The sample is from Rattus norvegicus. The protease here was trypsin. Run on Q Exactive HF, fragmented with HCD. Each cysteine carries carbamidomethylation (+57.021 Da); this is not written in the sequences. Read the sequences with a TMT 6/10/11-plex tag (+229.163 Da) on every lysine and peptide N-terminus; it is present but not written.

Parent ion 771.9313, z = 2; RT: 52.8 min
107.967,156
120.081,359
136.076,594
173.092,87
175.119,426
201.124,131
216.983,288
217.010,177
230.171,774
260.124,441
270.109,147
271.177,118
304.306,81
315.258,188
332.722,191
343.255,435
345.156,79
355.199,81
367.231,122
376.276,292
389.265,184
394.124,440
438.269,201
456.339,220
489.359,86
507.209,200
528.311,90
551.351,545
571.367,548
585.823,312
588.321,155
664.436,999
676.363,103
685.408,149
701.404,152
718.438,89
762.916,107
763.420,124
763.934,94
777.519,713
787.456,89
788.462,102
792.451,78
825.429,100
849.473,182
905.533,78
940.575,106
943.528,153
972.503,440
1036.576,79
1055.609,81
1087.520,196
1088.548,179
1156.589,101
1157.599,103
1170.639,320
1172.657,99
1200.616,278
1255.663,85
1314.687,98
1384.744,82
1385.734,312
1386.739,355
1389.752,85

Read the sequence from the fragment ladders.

Neutral mass 1541.848 Da (precursor m/z 771.9313, 2+).

y-ion ladder, read starting at the C-terminus, from H2O plus a proton (19.018):
y1 175.119: +156.101 = R
y? 825.429: +650.310 = unidentified residues
y? 972.503: +147.074 = F
y? 1087.520: +115.017 = D
y? 1200.616: +113.096 = L/I
The gap from the last y ion to the whole peptide (MH+) is 342.24, which corresponds to L/I with the terminal +229.16

With a proton (1.007) as the starting point, the b ladder from the N-terminus reads:
b1 343.255: +342.248 = L/I with the terminal +229.16
b2 456.339: +113.084 = L/I
b3 571.367: +115.028 = D
b4 718.438: +147.071 = F
b5 849.473: +131.035 = M
b? 1156.589: +307.116 = a mass that would fit C(+57.02) + F
b? 1255.663: +99.074 = V
How far from the last b ion to MH+ minus water? 269.18 = a mass that would fit L/I + R

Across the two ladders, b 1255.663 to the complement of y 175.119: 113.08 = L/I

So far the sequence reads LLDFM[gap 307.116]VLR, with masses in place of the unread parts. Mass does not tell L from I, so L stands for either.

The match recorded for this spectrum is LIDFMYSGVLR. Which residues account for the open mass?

The gap of 307.116 is YSG, calculated 307.117.
Whole peptide: calculated 1541.848 Da, measured 1541.848.

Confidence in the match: very high, 99%
Labelled peaks: imm(F) 120.081 | imm(Y) 136.076 | y1 175.119 | cleaved tag 230.171 | y2-NH3 271.177 | a1 315.258 | b1 343.255 | b2 456.339 | b3 571.367 | b4 718.438 | precursor-H2O(2+) 762.916 | precursor-NH3(2+) 763.420 | y7 825.429 | b5 849.473 | y8 972.503 | y9 1087.520 | b8 1156.589 | b8 13C 1157.599 | y10 1200.616 | b9 1255.663